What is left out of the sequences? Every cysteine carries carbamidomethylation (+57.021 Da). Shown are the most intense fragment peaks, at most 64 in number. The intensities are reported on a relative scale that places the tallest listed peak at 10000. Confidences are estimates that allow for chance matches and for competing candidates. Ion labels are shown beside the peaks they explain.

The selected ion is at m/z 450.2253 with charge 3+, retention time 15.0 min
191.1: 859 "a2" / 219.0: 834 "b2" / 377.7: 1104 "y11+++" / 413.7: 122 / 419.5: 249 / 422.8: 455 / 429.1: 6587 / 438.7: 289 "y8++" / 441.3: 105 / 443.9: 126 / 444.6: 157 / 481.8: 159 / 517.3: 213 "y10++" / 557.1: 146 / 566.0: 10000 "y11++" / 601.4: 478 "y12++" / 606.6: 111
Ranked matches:
- M[Oxidation]APASASGEDLRK (probable, 90%)
Mass error: +6.5 ppm; Bond coverage: 4 of 12; Observed mass: 1347.654 Da

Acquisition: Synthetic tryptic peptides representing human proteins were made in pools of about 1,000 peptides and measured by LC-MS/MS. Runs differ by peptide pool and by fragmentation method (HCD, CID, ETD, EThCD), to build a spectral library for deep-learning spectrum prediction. These are CID spectra acquired on Orbitrap Fusion ETD. MS2 resolution: low (0.5 m/z tolerance). Material: synthetic peptides.